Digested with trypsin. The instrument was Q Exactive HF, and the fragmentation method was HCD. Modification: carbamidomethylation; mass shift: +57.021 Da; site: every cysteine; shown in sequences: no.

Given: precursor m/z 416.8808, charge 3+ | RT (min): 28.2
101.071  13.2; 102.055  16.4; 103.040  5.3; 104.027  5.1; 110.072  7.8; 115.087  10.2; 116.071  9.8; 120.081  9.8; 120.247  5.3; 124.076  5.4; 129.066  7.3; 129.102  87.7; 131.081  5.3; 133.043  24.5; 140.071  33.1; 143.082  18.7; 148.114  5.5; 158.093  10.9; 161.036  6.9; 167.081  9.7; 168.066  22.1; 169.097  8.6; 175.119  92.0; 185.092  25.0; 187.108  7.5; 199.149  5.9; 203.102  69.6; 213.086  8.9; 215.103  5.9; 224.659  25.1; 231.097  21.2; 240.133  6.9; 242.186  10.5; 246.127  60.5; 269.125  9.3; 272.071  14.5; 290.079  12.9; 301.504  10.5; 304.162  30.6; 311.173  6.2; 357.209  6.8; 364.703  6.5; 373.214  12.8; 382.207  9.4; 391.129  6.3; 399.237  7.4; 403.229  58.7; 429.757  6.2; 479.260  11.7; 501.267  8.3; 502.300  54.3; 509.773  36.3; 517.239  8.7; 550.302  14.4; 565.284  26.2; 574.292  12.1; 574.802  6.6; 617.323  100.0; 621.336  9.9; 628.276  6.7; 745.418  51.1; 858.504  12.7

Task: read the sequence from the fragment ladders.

Charge 3+ and m/z 416.8808 put the neutral mass of the precursor at 1247.621 Da.

Series: y; read from: C-terminus; start: water plus a proton (19.018):
y1 175.119: +156.101 = R
y2 304.162: +129.043 = E
y3 403.229: +99.067 = V
y4 502.300: +99.071 = V
y5 617.323: +115.023 = D
y6 745.418: +128.095 = K
y7 858.504: +113.086 = L/I
Delta (MH+ - last y): 390.12 = an unread stretch

b fragments, read from the N-terminus, starting with one proton (1.007):
b2 231.097: +230.090 = maybe E + T, or M + V; order not shown
b3 391.129: +160.032 = C(+57.02)

What the steps support is <230.090>CLKDVVER; they leave the rest open. Read L as L or I.

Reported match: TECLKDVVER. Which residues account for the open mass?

230.090 = TE (calculated 230.090)
The peptide's calculated mass is 1247.618 Da.

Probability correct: 99%
Assigned peaks: 102.055: imm. E; 133.043: imm. C(cam); 158.093: y1-NH3; 175.119: y1; 187.108: int(DV-CO); 203.102: a2; 213.086: b2-H2O; 215.103: int(DV); 231.097: b2; 242.186: int(LK); 272.071: int(EC-H2O); 290.079: int(EC); 304.162: y2; 364.703: y6-NH3²⁺; 373.214: y6²⁺; 391.129: b3; 403.229: y3; 429.757: y7²⁺; 502.300: y4; 509.773: y8²⁺; 565.284: y9-H2O²⁺; 574.292: y9²⁺; 617.323: y5; 745.418: y6; 858.504: y7